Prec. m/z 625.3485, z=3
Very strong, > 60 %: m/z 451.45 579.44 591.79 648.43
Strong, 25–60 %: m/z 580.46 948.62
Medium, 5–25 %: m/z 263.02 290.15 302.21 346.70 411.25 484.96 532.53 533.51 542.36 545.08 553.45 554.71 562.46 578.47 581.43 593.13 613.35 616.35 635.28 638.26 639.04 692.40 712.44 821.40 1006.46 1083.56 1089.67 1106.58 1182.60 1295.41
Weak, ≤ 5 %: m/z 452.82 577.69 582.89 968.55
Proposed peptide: [+304.2071]-DASGWFDVLQK[+304.2071]
Match confidence: confident
PTMs: a TMTpro tag on the N-terminus and a TMTpro tag on K11; Formula: C74[13C]14H134N16[15N]4O24; Theoretical neutral mass: 1873.0231 Da; Error: +0.3 ppm; Backbone bonds with an ion: 8 of 10; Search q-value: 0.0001; From protein: Huntingtin (Htt, P42859); Protein positions: 1366-1376; Species: Mus musculus; Measured neutral mass: 1873.024 Da; Residues whose order the peaks leave open: D1-S3
Peaks accounted for: {"451.45": "y1", "579.44": "y2", "346.70": "y3++", "578.47": "b3", "635.28": "b4", "821.40": "b5", "411.25": "b5++", "968.55": "b6", "484.96": "b6++", "1083.56": "b7", "542.36": "b7++", "1182.60": "b8", "591.79": "b8++", "648.43": "b9++", "712.44": "b10++", "562.46": "y2-NH3", "533.51": "b7-H2O++", "582.89": "b8-H2O++", "692.40": "y3 or y9++", "580.46": "y2 iso1"}

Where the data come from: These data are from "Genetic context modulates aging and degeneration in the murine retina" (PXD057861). The sample analysed here came from Mus musculus. The sample: material: retina; mixed conditions: nine mouse strains at 4, 12 and 18 months, both sexes, plus pooled carrier channel. Proteolytic enzyme: trypsin. Measured on Orbitrap Eclipse (CID). MS2 resolution: low (0.5 m/z tolerance).